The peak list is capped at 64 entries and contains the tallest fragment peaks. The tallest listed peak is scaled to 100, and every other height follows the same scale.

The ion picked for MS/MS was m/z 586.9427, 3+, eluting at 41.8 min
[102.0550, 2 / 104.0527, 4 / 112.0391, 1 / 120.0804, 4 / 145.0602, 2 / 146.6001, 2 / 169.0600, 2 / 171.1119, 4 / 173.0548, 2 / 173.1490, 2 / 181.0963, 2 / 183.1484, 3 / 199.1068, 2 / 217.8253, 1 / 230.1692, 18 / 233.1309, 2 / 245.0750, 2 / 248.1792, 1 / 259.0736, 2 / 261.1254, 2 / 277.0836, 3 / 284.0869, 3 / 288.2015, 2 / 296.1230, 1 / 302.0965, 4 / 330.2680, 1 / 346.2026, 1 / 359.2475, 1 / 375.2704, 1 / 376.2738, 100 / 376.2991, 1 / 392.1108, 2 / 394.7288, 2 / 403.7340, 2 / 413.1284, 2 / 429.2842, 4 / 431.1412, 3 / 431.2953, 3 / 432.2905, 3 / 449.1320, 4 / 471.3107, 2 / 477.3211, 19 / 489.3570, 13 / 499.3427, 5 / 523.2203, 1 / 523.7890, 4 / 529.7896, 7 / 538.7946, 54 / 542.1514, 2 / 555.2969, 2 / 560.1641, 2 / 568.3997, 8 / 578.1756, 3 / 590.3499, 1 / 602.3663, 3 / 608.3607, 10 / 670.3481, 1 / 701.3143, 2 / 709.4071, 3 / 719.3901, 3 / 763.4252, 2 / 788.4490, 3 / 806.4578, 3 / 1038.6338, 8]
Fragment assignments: y1+ +K(tmt) 376.2738 | y2+ +T 477.3211 | y3+ +M 608.3607 | y4+ +T 709.4071 | y5+ +P 806.4578 | y5++ 403.7340 | b3+ +(ac)-SGD 302.0965 | b4+ +E 431.1412 | b5+ +M(ox) 578.1756 | y1-NH3+ 359.2475 | y3-H2O+ 590.3499 | y4-H2O++ 346.2026 | y5-H2O+ 788.4490 | y5-H2O++ 394.7288 | b2-H2O+ 169.0600 | b3-H2O+ 284.0869 | b4-H2O+ 413.1284 | b5-H2O+ 560.1641 | a1+ 102.0550 | int GD-CO 145.0602 | int PT-CO 171.1119 | int GD 173.0548 | int PT-H2O 181.0963 | int PT 199.1068 | int M(ox)I-CO 233.1309 | int DE 245.0750 | int EM(ox)-H2O 259.0736 | int M(ox)I 261.1254 | int EM(ox) 277.0836 | int DEM(ox) 392.1108 | int GDEM(ox) 449.1320 | int M(ox)IFD 523.2203 | immonium M 104.0527 | immonium F 120.0804 | intact tag 230.1692
Ranking: {"(ac)-SGDEM(ox)IFDPTMTK(tmt)": "high"}
Modified residues: acetylation on the N-terminus, oxidation on M5 and a TMT 6/10/11-plex tag on K13; Chemical formula: C72[13C]4H120N15[15N]O27S2; Theoretical neutral mass: 1757.8055 Da; Source protein: Eukaryotic translation initiation factor 2 subunit 2 (eif2s2, Q6NY78); Residues: 2-14; Protein's organism: Danio rerio; Observed mass: 1757.806 Da; Order not fixed by the main ion series: S1-D3, I6-D8

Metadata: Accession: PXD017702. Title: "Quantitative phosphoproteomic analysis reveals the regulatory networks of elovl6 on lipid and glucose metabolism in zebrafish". The sample derives from Danio rerio. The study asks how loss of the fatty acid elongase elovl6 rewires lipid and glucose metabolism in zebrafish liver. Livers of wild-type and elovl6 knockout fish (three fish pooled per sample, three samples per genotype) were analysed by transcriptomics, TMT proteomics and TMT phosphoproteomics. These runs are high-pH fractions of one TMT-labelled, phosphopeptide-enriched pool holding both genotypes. Liver lysis in 8 M urea, trypsin digestion, TMT labelling and pooling, high-pH reverse-phase fractionation into 6 fractions, IMAC phosphopeptide enrichment; nanoLC (EASY-nLC 1000) Q Exactive Plus DDA, HCD. Recorded for this sample: material: liver; extract: IMAC phosphopeptide enrichment; tmt mix: wild type and elovl6 knockout livers. The protease used was trypsin. Instrument: Q Exactive Plus (fragmentation by HCD).